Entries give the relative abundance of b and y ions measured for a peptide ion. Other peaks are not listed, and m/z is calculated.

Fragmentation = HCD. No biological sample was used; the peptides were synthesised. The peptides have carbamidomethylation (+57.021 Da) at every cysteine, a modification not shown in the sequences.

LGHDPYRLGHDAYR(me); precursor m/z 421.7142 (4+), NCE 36
171.113=5 b2
189.135=30 y1
308.172=7 b3
338.164=6 y5++
352.198=19 y2
366.675=1 y6++
420.212=17 b7++
421.219=27 y10+++
423.235=45 y3
501.267=8 y8++
505.264=2 b9++
524.255=4 y13+++
538.262=34 y4
582.799=29 y9++
631.325=100 y10++
675.321=5 y5
688.839=11 y11++
732.342=12 y6
839.416=20 b7
845.426=10 y7

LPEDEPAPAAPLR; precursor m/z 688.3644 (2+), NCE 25
175.119=3 y1
211.144=10 b2
312.695=2 y6++
340.187=8 b3
385.256=12 y3
396.740=3 y8++
455.214=14 b4
456.293=4 y4
527.330=2 y5
583.296=2 y11++
584.256=47 b5
624.383=31 y6
631.822=100 y12++
681.309=2 b6
695.420=7 y7
752.346=9 b7
792.473=97 y8
920.436=2 b9
921.515=11 y9
991.473=5 b10
1036.542=16 y10
1165.585=15 y11
1201.610=1 b12
1262.638=2 y12

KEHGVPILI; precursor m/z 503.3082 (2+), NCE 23
132.102=13 y1
245.186=27 y2
324.677=3 b6++
381.219=20 b7++
395.204=3 b3
437.761=100 b8++
455.323=16 y4
551.294=21 b5
648.346=1 b6
748.472=1 y7
761.430=46 b7
874.515=25 b8

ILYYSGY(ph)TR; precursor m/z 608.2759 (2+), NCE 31
175.119=3 y1
227.175=47 b2
276.167=1 y2
390.239=9 b3
413.660=2 y6++
495.192=2 y7++
519.196=2 y3
576.218=21 y4
663.250=77 y5
826.313=67 y6
989.376=100 y7
1102.460=11 y8

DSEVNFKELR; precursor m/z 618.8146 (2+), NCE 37
175.119=28 y1
203.066=25 b2
288.203=55 y2
332.109=33 b3
346.708=7 y5++
403.730=13 y6++
417.246=23 y3
431.177=5 b4
453.264=10 y7++
517.785=3 y8++
545.341=37 y4
561.301=5 y9++
692.289=2 b6
692.409=48 y5
806.452=100 y6
905.520=41 y7
949.426=2 b8
1034.563=12 y8

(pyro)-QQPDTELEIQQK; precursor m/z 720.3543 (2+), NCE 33
147.113=60 y1
240.098=51 b2
275.171=41 y2
403.230=55 y3
452.178=12 b4
516.314=82 y4
553.225=32 b5
600.809=99 y10++
645.357=87 y5
682.268=18 b6
758.441=100 y6
795.352=12 b7
887.483=45 y7
988.531=54 y8
1103.558=47 y9
1200.611=32 y10

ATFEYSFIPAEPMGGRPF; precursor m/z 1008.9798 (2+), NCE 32
173.092=1 b2
263.139=3 y2
320.160=1 b3
419.240=1 y3
449.203=5 b4
533.283=2 y5
612.266=2 b5
699.298=2 b6
761.376=23 y7
846.367=2 b7
890.419=2 y8
961.456=3 y9
1058.509=100 y10
1171.593=13 y11
1318.661=7 y12
1405.693=11 y13
1568.757=4 y14